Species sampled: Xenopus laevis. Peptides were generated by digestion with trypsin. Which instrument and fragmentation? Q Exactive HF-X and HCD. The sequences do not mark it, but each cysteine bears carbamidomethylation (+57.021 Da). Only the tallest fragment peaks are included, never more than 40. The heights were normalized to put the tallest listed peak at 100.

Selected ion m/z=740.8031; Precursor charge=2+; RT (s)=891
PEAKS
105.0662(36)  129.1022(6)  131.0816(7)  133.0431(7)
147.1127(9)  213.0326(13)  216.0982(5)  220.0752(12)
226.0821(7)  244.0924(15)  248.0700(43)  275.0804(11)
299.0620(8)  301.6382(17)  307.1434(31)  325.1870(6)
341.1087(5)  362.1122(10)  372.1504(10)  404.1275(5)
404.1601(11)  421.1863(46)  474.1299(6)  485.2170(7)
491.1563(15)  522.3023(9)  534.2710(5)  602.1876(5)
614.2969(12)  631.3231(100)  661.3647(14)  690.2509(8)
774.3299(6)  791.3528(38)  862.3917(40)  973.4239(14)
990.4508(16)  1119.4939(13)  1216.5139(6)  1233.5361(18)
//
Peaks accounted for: y1-H2O 129.1022 | imm(C(cam)) 133.0431 | y1 147.1127 | internal NE-CO 216.0982 | a2 220.0752 | internal NE-H2O 226.0821 | internal NE 244.0924 | b2 248.0700 | internal CN 275.0804 | y2 307.1434 | internal PIN 325.1870 | b3 362.1122 | internal NEQ 372.1504 | y3-NH3 404.1601 | y3 421.1863 | b4-NH3 474.1299 | internal CPIN 485.2170 | b4 491.1563 | y4 534.2710 | b5-NH3 602.1876 | y5-NH3 614.2969 | y5 631.3231 | b6 690.2509 | y6-NH3 774.3299 | y6 791.3528 | y7 862.3917 | y8-NH3 973.4239 | y8 990.4508 | y9 1119.4939 | y10-NH3 1216.5139 | y10 1233.5361
Assignment: SCNEQACPINCK
Conf.: confident, 99%
Alternatives: n/a
Mods: only the fixed ones
Elemental formula: C56H93N19O22S3
Bonds covered: 10 of 11
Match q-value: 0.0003
Precursor neutral mass: 1479.592 Da
Residues the ladder does not order: S1-C2